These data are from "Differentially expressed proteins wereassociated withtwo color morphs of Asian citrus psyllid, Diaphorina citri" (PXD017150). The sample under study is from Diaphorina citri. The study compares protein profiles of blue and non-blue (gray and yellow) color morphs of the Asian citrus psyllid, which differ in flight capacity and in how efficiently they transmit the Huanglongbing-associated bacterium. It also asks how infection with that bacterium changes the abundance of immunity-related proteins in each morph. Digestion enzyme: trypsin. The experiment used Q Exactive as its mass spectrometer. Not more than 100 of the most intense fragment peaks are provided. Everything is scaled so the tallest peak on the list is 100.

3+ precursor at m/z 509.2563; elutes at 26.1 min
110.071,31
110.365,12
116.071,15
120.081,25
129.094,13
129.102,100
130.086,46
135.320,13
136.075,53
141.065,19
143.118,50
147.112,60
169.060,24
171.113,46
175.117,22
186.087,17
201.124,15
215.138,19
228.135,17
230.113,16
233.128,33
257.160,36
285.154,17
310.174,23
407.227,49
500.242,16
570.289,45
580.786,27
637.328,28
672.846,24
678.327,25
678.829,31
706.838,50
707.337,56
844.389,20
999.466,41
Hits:
1. LGGGLEGEKDYPYK (prob. 99%)
PTMs: none | Share of listed intensity explained: 67% | Bond coverage: 9 of 13 | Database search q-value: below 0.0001 | Source protein: Cysteine proteinase CG12163 (LOC103509189, A0A1S4EBS6) | Residues: 121-134 | Species: Diaphorina citri
Ions assigned:
129.102 y1-H2O
130.086 y1-NH3
136.075 imm(Y)
143.118 a2
147.112 y1
171.113 b2
228.135 b3
257.160 a4
285.154 b4
310.174 y2
407.227 y3
500.242 y8++
570.289 y4
678.327 y12++
678.829 y12++ iso1
706.838 y13++
707.337 y13++ iso1
999.466 y8